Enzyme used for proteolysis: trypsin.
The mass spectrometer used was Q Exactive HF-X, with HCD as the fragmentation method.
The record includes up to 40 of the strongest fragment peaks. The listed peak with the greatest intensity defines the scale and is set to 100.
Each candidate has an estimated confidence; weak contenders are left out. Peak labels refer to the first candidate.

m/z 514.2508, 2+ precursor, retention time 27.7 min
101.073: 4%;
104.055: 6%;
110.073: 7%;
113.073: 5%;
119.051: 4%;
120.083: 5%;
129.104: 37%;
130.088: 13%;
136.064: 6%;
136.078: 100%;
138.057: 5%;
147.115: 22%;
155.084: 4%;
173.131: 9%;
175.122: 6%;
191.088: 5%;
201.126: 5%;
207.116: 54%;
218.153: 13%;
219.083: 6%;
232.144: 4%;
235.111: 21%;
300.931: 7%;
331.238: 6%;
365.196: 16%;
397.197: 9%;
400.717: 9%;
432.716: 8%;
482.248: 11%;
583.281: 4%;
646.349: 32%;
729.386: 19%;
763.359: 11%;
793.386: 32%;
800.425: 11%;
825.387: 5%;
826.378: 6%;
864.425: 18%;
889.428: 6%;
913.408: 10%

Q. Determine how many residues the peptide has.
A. Peptide length = 9 residues.

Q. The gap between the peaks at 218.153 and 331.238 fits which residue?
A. Delta = 113.085; match: leucine or isoleucine (L/I) (residue mass 113.084).

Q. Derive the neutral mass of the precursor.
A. Neutral mass: 1026.487 Da; formula: (m/z − 1.00728) × 2.

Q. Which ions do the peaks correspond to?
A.
147.12 → y1
218.15 → y2
331.24 → y3
646.35 → y6
793.39 → y7
397.20 → y7(2+)
864.43 → y8
432.72 → y8(2+)
235.11 → b2
129.10 → y1-H2O
130.09 → y1-NH3
201.13 → y2-NH3
729.39 → y7-CH4SO
365.20 → y7-CH4SO(2+)
800.43 → y8-CH4SO
400.72 → y8-CH4SO(2+)
207.12 → a2
482.25 → precursor-CH4SO(2+)
191.09 → internal-AM[+15.9949]-CO
219.08 → internal-AM[+15.9949]
104.06 → imm. M
136.08 → imm. Y

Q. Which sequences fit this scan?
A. YAM[+15.9949]GEEIAK
Assignment confidence: 0.99

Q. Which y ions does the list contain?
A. y1, y2, y3, y6, y7 and y8.

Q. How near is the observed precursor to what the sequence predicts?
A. We calculate m/z 514.2419, so the error is +17.4 ppm.